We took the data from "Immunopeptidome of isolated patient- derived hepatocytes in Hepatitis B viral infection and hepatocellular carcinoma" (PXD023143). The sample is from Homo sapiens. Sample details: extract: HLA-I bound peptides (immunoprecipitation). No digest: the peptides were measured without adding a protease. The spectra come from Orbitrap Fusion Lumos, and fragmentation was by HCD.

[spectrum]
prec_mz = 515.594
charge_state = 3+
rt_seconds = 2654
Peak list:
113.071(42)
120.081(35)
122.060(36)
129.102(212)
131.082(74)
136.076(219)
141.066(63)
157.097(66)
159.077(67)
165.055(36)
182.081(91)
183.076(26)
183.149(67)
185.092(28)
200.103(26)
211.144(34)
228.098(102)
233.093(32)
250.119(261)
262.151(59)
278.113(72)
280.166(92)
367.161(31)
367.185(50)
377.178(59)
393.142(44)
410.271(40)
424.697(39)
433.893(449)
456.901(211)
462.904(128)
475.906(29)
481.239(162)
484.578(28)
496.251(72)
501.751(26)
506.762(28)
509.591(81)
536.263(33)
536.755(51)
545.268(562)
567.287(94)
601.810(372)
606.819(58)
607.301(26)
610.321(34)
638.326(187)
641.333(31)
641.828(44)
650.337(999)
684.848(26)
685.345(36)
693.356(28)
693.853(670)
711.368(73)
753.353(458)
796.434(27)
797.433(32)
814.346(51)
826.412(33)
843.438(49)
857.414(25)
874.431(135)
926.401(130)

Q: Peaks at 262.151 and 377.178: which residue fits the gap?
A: For a gap of 115.027, the match is aspartate (D), with residue mass 115.027.

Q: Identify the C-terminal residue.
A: Serine, written S.

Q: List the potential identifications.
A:
#1 GTSPLQIDRAEDRS: 99%

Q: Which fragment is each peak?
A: 262.151 y2, 377.178 y3, 367.185 y6^2+, 424.697 y7^2+, 481.239 y8^2+, 545.268 y9^2+, 601.810 y10^2+, 650.337 y11^2+, 433.893 y11^3+, 693.853 y12^2+, 462.904 y12^3+, 159.077 b2, 536.263 y9-18^2+, 536.755 y9-17^2+, 641.333 y11-18^2+, 641.828 y11-17^2+, 684.848 y12-18^2+, 685.345 y12-17^2+, 141.066 b2-18, 228.098 b3-18, 131.082 a2, 509.591 prec-18^3+, 157.097 internal SP-28, 183.149 internal PL-28, 185.092 internal SP, 211.144 internal PL